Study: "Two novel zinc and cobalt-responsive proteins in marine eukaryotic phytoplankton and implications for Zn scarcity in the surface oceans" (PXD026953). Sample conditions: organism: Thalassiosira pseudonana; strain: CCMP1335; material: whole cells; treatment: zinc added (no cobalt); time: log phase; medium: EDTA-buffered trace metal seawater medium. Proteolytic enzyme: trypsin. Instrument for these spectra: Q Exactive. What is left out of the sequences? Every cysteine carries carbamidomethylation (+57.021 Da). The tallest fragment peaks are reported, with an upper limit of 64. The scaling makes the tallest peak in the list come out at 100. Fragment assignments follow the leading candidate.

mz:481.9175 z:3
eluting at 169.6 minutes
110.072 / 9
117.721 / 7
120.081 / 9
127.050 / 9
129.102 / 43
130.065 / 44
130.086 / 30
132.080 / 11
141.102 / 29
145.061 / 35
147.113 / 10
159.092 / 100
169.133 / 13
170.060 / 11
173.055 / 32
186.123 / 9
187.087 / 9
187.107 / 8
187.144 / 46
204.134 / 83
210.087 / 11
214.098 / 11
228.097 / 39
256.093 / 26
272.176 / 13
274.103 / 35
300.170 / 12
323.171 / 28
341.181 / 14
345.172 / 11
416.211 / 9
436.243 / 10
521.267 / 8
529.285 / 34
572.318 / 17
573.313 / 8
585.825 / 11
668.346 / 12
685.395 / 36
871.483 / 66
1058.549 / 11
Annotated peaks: 147.113: y1 +K | 204.134: y2 +G | 416.211: y4 +PD | 572.318: y5 +R | 685.395: y6 +L | 871.483: y7 +W | 436.243: y7++ | 529.285: y8++ +W | 585.825: y9++ +L | 173.055: b2 +DG | 274.103: b3 +T | 129.102: y1-H2O | 130.086: y1-NH3 | 186.123: y2-H2O | 187.107: y2-NH3 | 256.093: b3-H2O | 145.061: a2 | 272.176: internal LW-CO | 300.170: internal LW | 159.092: immonium W
Candidate: DGTLWWLRPDGK 0.99
Formula: C67H98N18O18; Precursor mass error: +0.0 ppm; Matched intensity: 64%; Bonds covered: 9 of 11; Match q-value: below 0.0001; Protein: methionine adenosyltransferase (AMS1, B8BY55); Precursor neutral mass: 1442.731 Da; Order not fixed by the main ion series: D1-G2, P9-D10